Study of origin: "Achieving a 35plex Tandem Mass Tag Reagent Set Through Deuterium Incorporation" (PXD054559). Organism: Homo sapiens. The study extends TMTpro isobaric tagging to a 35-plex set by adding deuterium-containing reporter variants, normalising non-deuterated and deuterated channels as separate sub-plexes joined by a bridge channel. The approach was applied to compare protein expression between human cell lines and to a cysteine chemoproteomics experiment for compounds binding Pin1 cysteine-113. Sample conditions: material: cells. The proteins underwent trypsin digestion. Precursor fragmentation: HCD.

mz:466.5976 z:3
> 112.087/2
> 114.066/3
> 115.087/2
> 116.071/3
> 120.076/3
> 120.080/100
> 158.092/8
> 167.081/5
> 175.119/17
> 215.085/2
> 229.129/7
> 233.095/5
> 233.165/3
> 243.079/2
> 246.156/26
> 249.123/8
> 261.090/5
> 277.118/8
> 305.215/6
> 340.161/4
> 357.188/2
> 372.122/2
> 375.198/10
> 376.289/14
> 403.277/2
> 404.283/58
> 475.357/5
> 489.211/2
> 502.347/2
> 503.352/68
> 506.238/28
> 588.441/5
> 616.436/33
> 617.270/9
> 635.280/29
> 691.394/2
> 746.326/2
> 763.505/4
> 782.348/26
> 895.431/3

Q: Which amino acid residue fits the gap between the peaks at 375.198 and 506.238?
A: Spacing 131.040 -> methionine (M), residue mass 131.040.

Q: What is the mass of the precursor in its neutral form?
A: Computed: 1396.771 Da. Method: (m/z − 1.00728) × 3.

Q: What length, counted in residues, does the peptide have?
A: Its length is 9 residues.

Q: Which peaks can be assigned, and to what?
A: y1+ +R (175.119), y2+ +A (246.156), y3+ +E (375.198), y4+ +M (506.238), y5+ +E (635.280), y6+ +F (782.348), y7+ +L (895.431), b1+ +(tmtpro)-V (404.283), b2+ +V (503.352), b3+ +L (616.436), b4+ +F (763.505), y1-NH3+ (158.092), y2-NH3+ (229.129), y3-H2O+ (357.188), y4-NH3+ (489.211), y5-H2O+ (617.270), a1+ (376.289), a2+ (475.357), a3+ (588.441), internal EM-CO (233.095), internal EM-H2O (243.079), internal FE-CO (249.123), internal EM (261.090), internal FE (277.118), immonium R-NH3 (112.087), immonium F (120.080), whole tag (305.215)

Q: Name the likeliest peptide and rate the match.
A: (tmtpro)-VVLFEMEAR
Conf.: 0.99

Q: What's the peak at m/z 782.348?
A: The ion y6+ accounts for m/z 782.348: the last 6 residues (FEMEAR), charge 1+.